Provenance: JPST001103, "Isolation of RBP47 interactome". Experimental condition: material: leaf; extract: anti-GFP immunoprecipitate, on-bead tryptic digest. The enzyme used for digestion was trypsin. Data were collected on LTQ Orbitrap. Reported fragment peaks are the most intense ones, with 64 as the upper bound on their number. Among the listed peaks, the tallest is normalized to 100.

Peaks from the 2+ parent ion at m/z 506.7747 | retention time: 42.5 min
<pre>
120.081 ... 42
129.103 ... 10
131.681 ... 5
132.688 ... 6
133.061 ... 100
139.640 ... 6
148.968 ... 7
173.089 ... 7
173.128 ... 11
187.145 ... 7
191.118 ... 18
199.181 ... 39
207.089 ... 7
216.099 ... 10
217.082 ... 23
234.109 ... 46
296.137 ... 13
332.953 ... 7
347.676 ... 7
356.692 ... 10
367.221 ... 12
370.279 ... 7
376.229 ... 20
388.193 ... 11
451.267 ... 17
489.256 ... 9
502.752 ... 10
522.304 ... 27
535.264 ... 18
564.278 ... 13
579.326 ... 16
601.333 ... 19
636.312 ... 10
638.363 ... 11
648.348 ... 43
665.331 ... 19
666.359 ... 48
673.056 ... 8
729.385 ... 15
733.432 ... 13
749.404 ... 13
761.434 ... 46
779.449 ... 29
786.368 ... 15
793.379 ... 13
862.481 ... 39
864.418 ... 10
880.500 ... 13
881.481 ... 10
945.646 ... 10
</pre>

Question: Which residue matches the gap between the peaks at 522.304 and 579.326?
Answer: The spacing of 57.022 matches glycine (G), whose residue mass is 57.021.

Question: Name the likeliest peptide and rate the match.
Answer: LISHAGSLTN - firm, 99%

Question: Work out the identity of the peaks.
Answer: 133.061 is y1, 199.181 is a2, 216.099 is y2-H2O, 217.082 is y2-NH3, 234.109 is y2, 296.137 is int. SHA, 451.267 is b4, 522.304 is b5, 579.326 is b6, 638.363 is a7, 648.348 is b7-H2O, 666.359 is b7, 761.434 is b8-H2O, 779.449 is b8, 786.368 is y8, 862.481 is b9-H2O

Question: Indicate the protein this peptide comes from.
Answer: Nucleolar protein 56 (AT9943_LOCUS4049, A0A7G2E185), residues 1399 to 1408; it is shared, with other genes numbering 4.